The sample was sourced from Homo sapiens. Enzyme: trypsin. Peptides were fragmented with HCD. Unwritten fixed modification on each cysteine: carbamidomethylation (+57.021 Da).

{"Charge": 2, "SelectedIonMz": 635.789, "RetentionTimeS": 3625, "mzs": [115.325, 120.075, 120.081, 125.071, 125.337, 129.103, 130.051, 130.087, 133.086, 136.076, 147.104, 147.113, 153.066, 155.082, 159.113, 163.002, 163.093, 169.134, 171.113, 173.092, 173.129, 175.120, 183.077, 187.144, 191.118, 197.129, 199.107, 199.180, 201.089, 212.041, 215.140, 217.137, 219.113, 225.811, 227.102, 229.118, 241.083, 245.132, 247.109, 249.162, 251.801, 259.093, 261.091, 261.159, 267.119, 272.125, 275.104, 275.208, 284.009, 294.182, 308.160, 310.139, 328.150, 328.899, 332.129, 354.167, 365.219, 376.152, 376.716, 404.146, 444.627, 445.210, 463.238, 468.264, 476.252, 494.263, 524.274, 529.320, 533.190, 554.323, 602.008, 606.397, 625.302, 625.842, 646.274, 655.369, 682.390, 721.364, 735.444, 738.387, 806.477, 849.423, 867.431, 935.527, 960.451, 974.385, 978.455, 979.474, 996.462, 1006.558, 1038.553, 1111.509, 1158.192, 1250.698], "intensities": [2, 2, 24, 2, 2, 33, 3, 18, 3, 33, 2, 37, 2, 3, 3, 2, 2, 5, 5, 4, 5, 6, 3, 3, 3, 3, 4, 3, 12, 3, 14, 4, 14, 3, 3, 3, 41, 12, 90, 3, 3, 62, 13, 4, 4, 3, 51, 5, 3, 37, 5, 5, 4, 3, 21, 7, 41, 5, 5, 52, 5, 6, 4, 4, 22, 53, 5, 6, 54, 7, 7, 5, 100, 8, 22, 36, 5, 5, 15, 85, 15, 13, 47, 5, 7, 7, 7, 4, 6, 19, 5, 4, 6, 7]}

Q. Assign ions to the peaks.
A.
* 147.113 = y1
* 294.182 = y2
* 365.219 = y3
* 494.263 = y4
* 625.302 = y5
* 738.387 = y6
* 867.431 = y7
* 275.104 = b2
* 404.146 = b3
* 533.190 = b4
* 646.274 = b5
* 129.103 = y1-H2O
* 130.087 = y1-NH3
* 476.252 = y4-H2O
* 721.364 = y6-NH3
* 849.423 = y7-H2O
* 978.455 = y8-H2O
* 247.109 = a2
* 376.152 = a3
* 173.092 = int EA-CO
* 183.077 = int EA-H2O
* 191.118 = int AF-CO
* 201.089 = int EA
* 217.137 = int LM-CO
* 219.113 = int AF
* 241.083 = int EE-H2O
* 245.132 = int LM
* 259.093 = int EE
* 261.091 = int ME
* 332.129 = int MEA
* 445.210 = int LMEA
* 120.081 = imm(F)
* 136.076 = imm(Y)

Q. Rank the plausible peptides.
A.
- [Gln->pyro-Glu]-QYEELMEAFK (confidence 99%)

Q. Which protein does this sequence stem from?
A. Intraflagellar transport protein 81 homolog (IFT81, Q8WYA0), residues 143 to 152.

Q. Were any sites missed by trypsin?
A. Missed sites: 0.

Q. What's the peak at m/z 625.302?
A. mz=625.302; ion=y5; description=the last 5 residues (MEAFK), charge 1+

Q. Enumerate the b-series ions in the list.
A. b2, b3, b4 and b5.